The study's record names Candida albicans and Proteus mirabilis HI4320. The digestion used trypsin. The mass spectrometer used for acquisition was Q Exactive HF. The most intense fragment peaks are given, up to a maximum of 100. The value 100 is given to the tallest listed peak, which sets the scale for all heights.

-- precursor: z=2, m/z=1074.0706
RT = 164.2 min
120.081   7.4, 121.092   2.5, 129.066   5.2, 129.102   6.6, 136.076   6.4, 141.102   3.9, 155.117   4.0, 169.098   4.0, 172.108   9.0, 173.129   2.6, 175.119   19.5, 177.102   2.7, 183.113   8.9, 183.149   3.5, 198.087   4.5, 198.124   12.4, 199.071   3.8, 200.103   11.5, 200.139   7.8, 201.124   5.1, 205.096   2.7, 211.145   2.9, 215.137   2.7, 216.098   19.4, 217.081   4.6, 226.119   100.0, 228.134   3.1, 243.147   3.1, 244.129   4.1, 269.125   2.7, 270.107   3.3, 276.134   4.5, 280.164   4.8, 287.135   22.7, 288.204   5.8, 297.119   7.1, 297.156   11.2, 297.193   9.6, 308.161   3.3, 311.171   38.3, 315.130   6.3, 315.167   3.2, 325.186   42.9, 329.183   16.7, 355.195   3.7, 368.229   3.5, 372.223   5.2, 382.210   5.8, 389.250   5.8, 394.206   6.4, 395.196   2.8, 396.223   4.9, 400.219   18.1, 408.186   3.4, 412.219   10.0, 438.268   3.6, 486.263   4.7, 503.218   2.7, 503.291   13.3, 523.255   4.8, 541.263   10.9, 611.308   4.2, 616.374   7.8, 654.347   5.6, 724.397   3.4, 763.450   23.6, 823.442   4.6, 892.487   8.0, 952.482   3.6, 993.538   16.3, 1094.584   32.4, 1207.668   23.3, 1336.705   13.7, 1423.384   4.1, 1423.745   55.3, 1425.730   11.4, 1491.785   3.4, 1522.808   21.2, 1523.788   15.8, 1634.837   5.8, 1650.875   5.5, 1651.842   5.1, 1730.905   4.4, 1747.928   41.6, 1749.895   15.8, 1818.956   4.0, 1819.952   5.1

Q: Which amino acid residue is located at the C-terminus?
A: Arginine, symbol R.

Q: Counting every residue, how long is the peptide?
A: 19 residues in total.

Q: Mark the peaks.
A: y(1)+ 175.119, y(2)+ 288.204, y(3)+ 389.250, y(4)+ 503.291, y(5)+ 616.374, y(6)+ 763.450, y(7)+ 892.487, y(8)+ 993.538, y(9)+ 1094.584, y(10)+ 1207.668, y(11)+ 1336.705, y(12)+ 1423.745, y(13)+ 1522.808, y(14)+ 1650.875, y(15)+ 1747.928, y(16)+ 1818.956, b(2)+ 201.124, b(3)+ 329.183, b(4)+ 400.219, b(7)+ 724.397, y(3)-NH3+ 372.223, y(4)-NH3+ 486.263, y(15)-NH3+ 1730.905, b(2)-H2O+ 183.113, b(3)-H2O+ 311.171, b(4)-H2O+ 382.210, a(2)+ 173.129, int AP-CO 141.102, int AP 169.098, int QA-CO 172.108, int SQ-H2O 198.087, int PQ-CO 198.124, int SE-H2O 199.071, int QA 200.103, int QV-CO 200.139, int LT 215.137, int SQ 216.098, int SE 217.081, int PQ 226.119, int QV 228.134, int SQA-H2O 269.125, int SQA 287.135, int QAP 297.156, int QVS 315.167, int PQV 325.186, int APQV 396.223, int PQVS 412.219, int PQVSE 541.263, int PQVSEL 654.347, F immonium 120.081, y(16)+ M+1 1819.952

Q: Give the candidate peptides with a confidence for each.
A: ISQAPQVSELTTEFLNTLR - 0.99

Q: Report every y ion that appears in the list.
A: y1, y2, y3, y4, y5, y6, y7, y8, y9, y10, y11, y12, y13, y14, y15 and y16.

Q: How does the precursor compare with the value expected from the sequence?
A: The theoretical value, m/z 1074.0708, yields a relative error of -0.2 ppm.

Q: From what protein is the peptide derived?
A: D-2-hydroxyglutarate dehydrogenase (PMI1419, B4EX54, Proteus mirabilis), residues 5 to 23.